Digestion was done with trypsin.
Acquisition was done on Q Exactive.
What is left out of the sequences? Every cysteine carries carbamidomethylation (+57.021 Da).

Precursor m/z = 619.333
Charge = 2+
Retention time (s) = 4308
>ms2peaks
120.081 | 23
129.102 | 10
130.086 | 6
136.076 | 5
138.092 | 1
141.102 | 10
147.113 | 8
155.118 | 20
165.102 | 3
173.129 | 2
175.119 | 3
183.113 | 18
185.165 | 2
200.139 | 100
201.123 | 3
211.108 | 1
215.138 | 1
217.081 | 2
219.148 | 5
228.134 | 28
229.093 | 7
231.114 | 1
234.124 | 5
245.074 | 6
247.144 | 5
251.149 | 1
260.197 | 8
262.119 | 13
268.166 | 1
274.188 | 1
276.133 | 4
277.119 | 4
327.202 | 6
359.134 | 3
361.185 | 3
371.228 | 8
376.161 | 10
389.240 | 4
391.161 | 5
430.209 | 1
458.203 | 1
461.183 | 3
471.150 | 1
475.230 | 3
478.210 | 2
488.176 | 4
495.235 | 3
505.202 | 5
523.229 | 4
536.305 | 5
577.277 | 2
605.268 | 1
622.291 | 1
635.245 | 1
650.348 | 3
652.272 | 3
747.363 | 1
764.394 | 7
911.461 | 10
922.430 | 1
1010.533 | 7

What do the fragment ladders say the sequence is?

Precursor m/z 619.333 at 2+ works out to 1236.651 Da neutral mass.

From a start of water plus a proton (19.018), the y ions read from the C-terminal end:
y1 147.113: +128.095 = K
y2 260.197: +113.084 = L/I
y3 389.240: +129.043 = E
y4 536.305: +147.065 = F
y5 650.348: +114.043 = N
y6 764.394: +114.046 = N
y7 911.461: +147.067 = F
y8 1010.533: +99.072 = V
Going from the last y ion to the whole peptide (MH+): 227.13 = a gap consistent with A + R, or L/I + N, or Q + V

Reading the b ions from the N-terminus, with a proton (1.007) as the start:
b2 228.134: +227.127 = a gap consistent with A + R, or L/I + N, or Q + V
b3 327.202: +99.068 = V

Reading, N- to C-terminus: [gap 227.127]VFNNFELK (unresolved stretches are given as masses). L is written for L/I.

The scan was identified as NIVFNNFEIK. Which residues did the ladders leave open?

NI weighs 227.127, for the gap of 227.127.
Whole peptide: calculated 1236.650 Da, measured 1236.651.

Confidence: confident
Ion assignments:
imm. F	120.081
y(1)-H2O	129.102
y(1)-NH3	130.086
y(1)	147.113
a(2)	200.139
b(2)-NH3	211.108
internal VF-CO	219.148
b(2)	228.134
internal NN	229.093
internal FN-CO	234.124
internal VF	247.144
y(2)	260.197
internal FN	262.119
internal FE	277.119
b(3)	327.202
internal VFN	361.185
y(3)-H2O	371.228
internal FNN	376.161
y(3)	389.240
internal NFE	391.161
internal VFNN	475.230
internal NNFE	505.202
internal FNNF	523.229
y(4)	536.305
y(5)	650.348
y(6)-NH3	747.363
y(6)	764.394
y(7)	911.461
y(8)	1010.533